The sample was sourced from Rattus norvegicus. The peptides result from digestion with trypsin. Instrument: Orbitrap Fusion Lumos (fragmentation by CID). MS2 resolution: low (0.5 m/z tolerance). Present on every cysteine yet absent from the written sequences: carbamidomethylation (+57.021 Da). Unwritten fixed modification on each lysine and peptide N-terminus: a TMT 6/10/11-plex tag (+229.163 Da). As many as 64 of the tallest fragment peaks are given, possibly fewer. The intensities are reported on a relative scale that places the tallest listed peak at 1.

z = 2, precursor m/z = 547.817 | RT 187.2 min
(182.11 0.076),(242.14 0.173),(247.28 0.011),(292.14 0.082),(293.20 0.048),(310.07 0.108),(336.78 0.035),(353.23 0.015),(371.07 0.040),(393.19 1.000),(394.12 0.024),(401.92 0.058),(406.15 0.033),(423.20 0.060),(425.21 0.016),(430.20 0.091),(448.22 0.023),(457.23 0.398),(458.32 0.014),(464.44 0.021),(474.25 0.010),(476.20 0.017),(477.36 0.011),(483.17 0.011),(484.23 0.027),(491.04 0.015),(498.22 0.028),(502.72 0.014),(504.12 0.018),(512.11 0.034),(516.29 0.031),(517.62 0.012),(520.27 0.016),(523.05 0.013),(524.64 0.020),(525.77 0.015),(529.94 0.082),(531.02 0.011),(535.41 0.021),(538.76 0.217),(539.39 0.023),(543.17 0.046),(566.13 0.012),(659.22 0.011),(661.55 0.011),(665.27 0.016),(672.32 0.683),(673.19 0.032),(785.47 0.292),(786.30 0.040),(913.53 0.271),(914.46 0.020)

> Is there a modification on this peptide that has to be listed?
No reportable modification.

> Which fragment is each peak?
y1 (182.11), y2-H2O (292.14), y2 (310.07), y3-NH3 (406.15), y3 (423.20), b2 (430.20), precursor-H2O(2+) (538.76), b4 (672.32), b4+i (673.19), b5 (785.47), b5+i (786.30), b6 (913.53), b6+i (914.46)

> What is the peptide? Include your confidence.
{"TVLELQY": 0.98}

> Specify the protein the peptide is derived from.
Caprin-1 (Caprin1, Q5M9G3), residues 146 to 152 (shared; other genes: 1).

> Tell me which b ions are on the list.
b2, b4, b5 and b6.

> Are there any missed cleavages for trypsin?
No, none.